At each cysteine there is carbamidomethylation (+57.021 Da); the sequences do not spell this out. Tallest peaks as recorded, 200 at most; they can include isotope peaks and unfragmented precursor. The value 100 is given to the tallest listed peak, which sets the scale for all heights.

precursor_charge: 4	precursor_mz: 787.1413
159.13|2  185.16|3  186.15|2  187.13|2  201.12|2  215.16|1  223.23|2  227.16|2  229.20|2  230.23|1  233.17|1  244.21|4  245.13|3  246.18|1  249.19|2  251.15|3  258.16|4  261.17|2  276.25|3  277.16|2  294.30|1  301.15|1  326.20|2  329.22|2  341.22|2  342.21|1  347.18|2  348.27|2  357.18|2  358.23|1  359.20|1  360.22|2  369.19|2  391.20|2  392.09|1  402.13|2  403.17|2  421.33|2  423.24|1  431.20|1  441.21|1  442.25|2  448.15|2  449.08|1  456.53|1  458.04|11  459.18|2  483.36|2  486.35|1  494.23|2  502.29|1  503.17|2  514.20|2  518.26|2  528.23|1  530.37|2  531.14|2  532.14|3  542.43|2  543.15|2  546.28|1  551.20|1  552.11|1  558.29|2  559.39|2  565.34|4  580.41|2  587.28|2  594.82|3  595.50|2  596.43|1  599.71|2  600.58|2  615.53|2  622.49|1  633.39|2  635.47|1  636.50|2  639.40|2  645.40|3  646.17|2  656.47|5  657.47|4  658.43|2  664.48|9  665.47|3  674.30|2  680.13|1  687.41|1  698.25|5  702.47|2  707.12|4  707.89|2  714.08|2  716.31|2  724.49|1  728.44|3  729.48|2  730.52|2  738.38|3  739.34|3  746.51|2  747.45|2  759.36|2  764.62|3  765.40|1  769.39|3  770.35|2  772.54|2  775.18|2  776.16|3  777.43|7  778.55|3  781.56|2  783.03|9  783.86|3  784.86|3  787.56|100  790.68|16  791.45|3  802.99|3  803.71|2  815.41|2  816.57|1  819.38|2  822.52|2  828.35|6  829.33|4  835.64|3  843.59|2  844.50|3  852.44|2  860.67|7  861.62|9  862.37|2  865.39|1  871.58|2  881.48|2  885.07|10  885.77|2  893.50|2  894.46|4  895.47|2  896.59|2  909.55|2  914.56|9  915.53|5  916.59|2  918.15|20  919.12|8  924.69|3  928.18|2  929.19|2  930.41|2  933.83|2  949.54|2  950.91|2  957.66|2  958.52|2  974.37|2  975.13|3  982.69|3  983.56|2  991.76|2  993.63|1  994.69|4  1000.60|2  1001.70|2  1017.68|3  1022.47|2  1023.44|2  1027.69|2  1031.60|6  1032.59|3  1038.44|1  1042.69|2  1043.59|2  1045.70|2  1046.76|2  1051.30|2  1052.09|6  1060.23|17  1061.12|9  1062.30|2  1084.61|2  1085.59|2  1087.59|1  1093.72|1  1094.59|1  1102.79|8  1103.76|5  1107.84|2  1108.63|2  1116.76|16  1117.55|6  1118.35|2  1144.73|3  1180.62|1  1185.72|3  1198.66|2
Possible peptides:
* RLRPEEMFETWEDDLNGIHIVAFAEK | 99%
Chemical formula: C141H213N37O43S | Error: +0.7 ppm | Share of listed intensity explained: 26% | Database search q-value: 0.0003 | Source protein: Calsequestrin-2 (CASQ2, O14958) | Species: Homo sapiens | Order not shown by the fragments: R1-E6, M7-T10, W11-D13, E25-K26
Labelled peaks:
  159.13 immonium W
  276.25 y2
  329.22 y3-H2O
  347.18 y3
  458.04 y8++
  494.23 y4
  565.34 y5
  635.47 b5-NH3
  664.48 y6
  665.47 y6 isotope
  714.08 y13++
  777.43 y7
  778.55 y7 isotope
  781.56 b6
  783.03 precursor-H2O++++
  790.68 b19+++
  860.67 b13++
  885.07 b22+++
  914.56 y8
  915.53 y8 isotope
  918.15 b14++
  929.19 y16++
  1027.69 y9
  1060.23 b17++
  1084.61 y10
  1085.59 y10 isotope
  1116.76 b18++
  1198.66 y11

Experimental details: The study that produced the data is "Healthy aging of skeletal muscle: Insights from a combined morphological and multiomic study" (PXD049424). The origin of the sample is Homo sapiens. Digestion enzyme: trypsin. Mass spectrometer Orbitrap Fusion Lumos, fragmentation HCD. The fragment scans are low resolution (about ±0.5 m/z).